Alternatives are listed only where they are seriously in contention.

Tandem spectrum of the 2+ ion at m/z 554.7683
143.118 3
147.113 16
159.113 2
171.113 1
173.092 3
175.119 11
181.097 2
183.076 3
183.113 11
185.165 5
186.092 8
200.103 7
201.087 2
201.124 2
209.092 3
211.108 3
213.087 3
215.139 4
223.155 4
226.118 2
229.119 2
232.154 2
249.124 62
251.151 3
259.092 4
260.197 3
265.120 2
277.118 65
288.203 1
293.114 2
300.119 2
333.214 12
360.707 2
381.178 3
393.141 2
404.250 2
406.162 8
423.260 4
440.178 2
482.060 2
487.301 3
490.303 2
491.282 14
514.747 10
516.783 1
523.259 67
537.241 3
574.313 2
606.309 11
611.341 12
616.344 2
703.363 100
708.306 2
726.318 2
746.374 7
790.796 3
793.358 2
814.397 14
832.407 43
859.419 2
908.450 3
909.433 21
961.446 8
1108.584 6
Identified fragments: 703.363 -> y6, 277.118 -> b2, 249.124 -> a2, 832.407 -> y7, 814.397 -> y7-H2O, 175.119 -> y1, 961.446 -> y8, 406.162 -> b3, 215.139 -> internal-TL, 259.092 -> internal-EE, 183.076 -> internal-EA-H2O, 173.092 -> internal-EA-CO, 201.087 -> internal-EA, 288.203 -> y2
Best candidate: FEEAENTLR (99%)
Molecular formula: C47H73N13O18
Matched intensity: 53%
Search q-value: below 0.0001
Taxon: Mus musculus
Residues whose order the peaks leave open: A4-T7

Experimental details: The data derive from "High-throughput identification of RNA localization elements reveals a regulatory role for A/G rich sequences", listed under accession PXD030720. The sample material stems from Mus musculus. The protein sample was treated with trypsin for digestion. The spectra were recorded on Q Exactive HF. Note that fragments of known charge are reported as if singly charged.